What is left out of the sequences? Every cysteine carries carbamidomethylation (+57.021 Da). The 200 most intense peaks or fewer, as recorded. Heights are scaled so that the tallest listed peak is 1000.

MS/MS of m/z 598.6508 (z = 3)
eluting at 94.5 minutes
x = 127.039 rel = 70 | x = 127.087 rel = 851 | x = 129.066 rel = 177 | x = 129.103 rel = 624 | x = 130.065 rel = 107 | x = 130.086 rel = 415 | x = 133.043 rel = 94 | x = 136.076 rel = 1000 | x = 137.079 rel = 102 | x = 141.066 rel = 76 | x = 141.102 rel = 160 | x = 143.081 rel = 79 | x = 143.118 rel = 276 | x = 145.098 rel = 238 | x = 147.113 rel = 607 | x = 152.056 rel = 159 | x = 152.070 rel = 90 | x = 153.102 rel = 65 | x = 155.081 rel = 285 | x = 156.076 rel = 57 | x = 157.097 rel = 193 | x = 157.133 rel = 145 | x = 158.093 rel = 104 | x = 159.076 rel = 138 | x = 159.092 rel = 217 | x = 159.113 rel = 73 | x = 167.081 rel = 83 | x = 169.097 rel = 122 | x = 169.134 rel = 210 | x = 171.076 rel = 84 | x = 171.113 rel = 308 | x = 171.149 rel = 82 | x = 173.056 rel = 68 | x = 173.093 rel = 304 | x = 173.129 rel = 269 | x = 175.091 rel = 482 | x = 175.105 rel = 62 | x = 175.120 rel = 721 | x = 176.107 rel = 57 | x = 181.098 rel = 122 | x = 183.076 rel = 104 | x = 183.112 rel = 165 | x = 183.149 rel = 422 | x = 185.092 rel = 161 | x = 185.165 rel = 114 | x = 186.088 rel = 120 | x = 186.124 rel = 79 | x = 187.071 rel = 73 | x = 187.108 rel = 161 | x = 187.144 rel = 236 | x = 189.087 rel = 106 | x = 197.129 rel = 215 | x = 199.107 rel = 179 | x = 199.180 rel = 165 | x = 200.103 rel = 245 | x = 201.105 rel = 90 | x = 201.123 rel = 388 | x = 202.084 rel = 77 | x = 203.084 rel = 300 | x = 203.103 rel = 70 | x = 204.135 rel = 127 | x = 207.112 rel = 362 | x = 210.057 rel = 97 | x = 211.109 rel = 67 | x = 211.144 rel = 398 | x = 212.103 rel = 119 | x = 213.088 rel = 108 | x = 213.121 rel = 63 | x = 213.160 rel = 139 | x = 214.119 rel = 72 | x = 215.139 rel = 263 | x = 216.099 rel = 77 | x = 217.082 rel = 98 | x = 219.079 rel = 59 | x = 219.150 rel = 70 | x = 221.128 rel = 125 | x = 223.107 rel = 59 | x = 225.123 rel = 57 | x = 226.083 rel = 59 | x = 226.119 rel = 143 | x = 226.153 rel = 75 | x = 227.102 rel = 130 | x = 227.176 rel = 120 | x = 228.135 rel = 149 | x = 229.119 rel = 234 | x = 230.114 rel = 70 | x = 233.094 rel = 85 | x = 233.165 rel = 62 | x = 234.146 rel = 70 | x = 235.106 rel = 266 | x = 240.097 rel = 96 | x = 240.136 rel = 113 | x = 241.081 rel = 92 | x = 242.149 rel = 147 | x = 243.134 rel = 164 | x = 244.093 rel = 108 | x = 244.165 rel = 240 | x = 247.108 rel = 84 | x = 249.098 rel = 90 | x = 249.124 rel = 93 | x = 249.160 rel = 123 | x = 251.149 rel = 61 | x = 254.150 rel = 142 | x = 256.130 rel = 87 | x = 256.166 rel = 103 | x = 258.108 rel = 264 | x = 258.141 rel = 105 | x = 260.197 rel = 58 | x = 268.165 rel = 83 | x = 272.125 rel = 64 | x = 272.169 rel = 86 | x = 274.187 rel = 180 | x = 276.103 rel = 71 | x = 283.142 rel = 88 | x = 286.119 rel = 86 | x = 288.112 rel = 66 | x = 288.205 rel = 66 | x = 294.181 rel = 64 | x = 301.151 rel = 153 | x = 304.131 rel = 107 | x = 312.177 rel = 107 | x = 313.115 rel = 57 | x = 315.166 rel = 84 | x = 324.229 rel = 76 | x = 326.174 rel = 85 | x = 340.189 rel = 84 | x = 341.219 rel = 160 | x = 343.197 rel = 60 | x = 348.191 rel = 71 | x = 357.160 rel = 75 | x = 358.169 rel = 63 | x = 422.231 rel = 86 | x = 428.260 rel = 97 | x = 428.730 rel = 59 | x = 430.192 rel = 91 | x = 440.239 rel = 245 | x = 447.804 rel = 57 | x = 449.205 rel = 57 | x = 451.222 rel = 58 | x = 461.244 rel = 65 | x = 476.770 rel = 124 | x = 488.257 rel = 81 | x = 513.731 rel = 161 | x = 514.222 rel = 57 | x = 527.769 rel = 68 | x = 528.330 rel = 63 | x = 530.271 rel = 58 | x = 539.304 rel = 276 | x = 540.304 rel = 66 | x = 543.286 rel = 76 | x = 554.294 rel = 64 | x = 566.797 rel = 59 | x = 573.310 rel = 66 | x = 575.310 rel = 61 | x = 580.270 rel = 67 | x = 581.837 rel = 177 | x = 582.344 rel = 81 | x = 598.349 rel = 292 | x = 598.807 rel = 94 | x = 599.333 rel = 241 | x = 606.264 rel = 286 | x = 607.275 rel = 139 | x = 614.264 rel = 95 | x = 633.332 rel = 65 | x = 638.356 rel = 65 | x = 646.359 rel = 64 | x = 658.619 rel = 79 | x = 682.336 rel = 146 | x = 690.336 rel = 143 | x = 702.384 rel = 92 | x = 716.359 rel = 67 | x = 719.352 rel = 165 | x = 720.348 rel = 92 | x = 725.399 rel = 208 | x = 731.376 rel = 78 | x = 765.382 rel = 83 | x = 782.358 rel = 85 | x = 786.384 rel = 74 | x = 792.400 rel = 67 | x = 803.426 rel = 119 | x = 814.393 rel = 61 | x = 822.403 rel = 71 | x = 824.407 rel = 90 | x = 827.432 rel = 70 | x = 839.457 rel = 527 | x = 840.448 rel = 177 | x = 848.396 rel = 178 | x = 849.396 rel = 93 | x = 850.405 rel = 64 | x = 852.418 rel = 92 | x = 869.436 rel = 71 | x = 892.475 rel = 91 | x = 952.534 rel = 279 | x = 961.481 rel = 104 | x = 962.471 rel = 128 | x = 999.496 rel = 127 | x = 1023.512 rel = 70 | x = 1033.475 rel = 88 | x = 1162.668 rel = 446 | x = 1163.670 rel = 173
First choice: AMTAQEPIINSVVQHR, 0.99
Modifications: none
Formula: C76H128N24O24S
Calculated mass: 1792.9254 Da
Backbone bonds with an ion: 11 of 15
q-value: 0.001
From protein: BTB domain-containing protein (ivns-1, Q21854)
Protein positions: 375-390
Species: Caenorhabditis elegans
Precursor neutral mass: 1792.931 Da
Order not shown by the fragments: A1-M2, A4-Q5, P7-I8, S11-V12
Peak labels: y1 (175.120); y2 (312.177); y3 (440.239); y4 (539.304); y6 (725.399); y7 (839.457); y8 (952.534); y8^2 (476.770); y10 (1162.668); y10^2 (581.837); y11^2 (646.359); b2 (203.084); b3 (304.131); y1-NH3 (158.093); b3-H2O (286.119); b4-H2O (357.160); b6-H2O (614.264); b8-H2O (824.407); a2 (175.091); y4 isotope (540.304); y10 isotope (1163.670)

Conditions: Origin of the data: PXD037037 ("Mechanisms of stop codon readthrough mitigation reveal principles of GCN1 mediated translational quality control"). Organisms in this study: Caenorhabditis elegans and Homo sapiens. The study examines how metazoan cells clear proteins made by stop codon readthrough into the 3′UTR, involving the BAG6 chaperone complex and the ribosome collision sensor GCN1. Proteomics covers affinity pull-downs (GFP-Trap interactome and mRNA pull-down of a YFP reporter) from C. elegans and samples from human HEK293 cells. Proteolysis: trypsin. The mass spectrometer used was Q Exactive HF, with HCD as the fragmentation method.